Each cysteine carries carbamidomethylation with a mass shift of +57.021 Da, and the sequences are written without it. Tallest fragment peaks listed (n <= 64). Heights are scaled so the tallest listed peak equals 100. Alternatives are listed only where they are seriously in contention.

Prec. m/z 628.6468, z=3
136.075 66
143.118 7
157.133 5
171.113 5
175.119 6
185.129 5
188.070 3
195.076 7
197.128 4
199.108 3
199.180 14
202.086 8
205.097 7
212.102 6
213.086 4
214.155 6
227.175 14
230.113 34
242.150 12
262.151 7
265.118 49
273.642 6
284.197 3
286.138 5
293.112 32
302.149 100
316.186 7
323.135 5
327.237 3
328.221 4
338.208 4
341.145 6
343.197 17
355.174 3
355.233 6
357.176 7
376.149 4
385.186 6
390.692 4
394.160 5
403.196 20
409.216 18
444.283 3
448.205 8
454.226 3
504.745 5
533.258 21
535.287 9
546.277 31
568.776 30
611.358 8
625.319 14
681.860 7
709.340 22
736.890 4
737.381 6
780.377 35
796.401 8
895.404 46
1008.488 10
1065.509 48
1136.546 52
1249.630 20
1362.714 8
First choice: YETQLLAGLDAYHFSR (confidence 0.99)
Precursor error: -1.5 ppm; Share of listed intensity explained: 76%; Bond coverage: 14 of 15; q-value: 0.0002; Source protein: Uncharacterized protein (PBR_0667, D8DZR0); Location: 202-217; Protein's organism: Segatella baroniae; Measured neutral mass: 1882.919 Da; Residues the ladder does not order: Y1-E2
Peak annotations:
136.075,imm(Y)
143.118,internal-GL-28
157.133,internal-LA-28
171.113,internal-GL
175.119,y1
185.129,internal-LA
199.180,internal-LL-28
212.102,internal-TQ-18
214.155,internal-QL-28
227.175,internal-LL
230.113,internal-TQ
242.150,internal-QL
262.151,y2
265.118,a2
273.642,y4(2+)
286.138,internal-GLD
293.112,b2
343.197,internal-TQL
355.174,y5(2+)
355.233,internal-QLL
357.176,internal-AGLD
376.149,b3-18
390.692,y6(2+)
394.160,b3
409.216,y3
448.205,y7(2+)
504.745,y8(2+)
533.258,y9(2+)
546.277,y4
568.776,y10(2+)
625.319,y11(2+)
681.860,y12(2+)
709.340,y5
736.890,y13-18(2+)
737.381,y13-17(2+)
780.377,y6
895.404,y7
1008.488,y8
1065.509,y9
1136.546,y10
1249.630,y11
1362.714,y12

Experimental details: Origin (species): Segatella baroniae B14. Conditions of this sample: strain: B14; material: cells; medium: M2-B. Enzyme used for proteolysis: trypsin. Spectra from Q Exactive HF, fragmentation method HCD.